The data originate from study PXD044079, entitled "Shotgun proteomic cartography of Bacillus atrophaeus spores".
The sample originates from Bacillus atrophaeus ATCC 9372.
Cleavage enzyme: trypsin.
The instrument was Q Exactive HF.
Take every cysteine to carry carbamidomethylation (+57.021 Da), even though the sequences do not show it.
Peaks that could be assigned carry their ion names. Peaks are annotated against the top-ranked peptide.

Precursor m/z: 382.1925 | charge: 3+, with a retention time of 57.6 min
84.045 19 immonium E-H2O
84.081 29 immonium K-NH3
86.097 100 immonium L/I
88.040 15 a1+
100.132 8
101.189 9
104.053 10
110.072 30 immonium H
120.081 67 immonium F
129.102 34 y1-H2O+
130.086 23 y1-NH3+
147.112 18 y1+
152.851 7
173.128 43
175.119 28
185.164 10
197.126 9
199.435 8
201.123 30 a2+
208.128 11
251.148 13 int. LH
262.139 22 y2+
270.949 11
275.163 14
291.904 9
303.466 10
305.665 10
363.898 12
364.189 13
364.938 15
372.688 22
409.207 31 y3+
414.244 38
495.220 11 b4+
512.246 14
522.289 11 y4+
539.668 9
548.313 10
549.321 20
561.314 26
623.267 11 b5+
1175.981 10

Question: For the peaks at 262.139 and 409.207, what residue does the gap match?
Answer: They sit 147.068 apart, and that matches phenylalanine (F) (residue mass 147.068).

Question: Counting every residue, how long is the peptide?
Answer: It has 9 residues.

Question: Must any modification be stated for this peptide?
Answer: No reportable modification.

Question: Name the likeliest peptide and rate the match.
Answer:
* DLHEQIFDK, probability 99%

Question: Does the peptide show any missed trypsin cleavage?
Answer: Count: 0.

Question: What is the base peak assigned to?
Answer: The identity of the m/z 86.097 peak is immonium L/I: the immonium ion of leucine or isoleucine.